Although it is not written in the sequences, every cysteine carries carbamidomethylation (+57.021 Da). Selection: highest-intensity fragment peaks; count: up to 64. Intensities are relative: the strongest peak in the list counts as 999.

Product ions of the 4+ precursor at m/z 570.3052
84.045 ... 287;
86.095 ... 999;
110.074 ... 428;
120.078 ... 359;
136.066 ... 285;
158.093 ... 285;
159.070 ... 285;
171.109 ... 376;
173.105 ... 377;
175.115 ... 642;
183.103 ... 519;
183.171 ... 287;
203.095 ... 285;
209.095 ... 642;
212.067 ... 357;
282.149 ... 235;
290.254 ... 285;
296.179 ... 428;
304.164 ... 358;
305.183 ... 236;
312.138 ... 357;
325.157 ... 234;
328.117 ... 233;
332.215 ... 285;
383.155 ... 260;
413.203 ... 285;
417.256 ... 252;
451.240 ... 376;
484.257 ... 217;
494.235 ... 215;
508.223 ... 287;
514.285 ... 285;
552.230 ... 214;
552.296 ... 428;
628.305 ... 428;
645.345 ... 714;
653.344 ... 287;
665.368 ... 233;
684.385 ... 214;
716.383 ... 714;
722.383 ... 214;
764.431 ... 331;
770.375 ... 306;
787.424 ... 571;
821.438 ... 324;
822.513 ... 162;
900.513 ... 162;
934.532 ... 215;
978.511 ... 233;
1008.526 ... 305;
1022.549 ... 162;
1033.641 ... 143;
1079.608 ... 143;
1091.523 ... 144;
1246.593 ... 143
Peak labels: 86.10 [immonium L/I], 716.38 [y6+], 175.12 [y1+], 628.31 [y5-NH3+], 171.11 [b2+], 304.16 [y2+], 821.44 [b8+], 770.38 [y7-NH3+], 84.05 [immonium E-H2O], 158.09 [y1-NH3+], 934.53 [b9+], 684.39 [b7+]
Peptide: VAVTELAHIVDETLAANNLER
Probability: 90%
Calculated monoisotopic mass: 2277.1965 Da; Matched intensity: 29%; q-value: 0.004; Protein's organism: Klebsiella pneumoniae; Order not shown by the fragments: V1-A2, V3-A7, V10-A15, A16-L19

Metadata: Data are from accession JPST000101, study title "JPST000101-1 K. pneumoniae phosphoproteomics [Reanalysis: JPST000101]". The biological source of the sample is Klebsiella pneumoniae. Experimental condition: extract: phosphopeptide enrichment. The digest was prepared with trypsin. Instrument | TripleTOF 5600.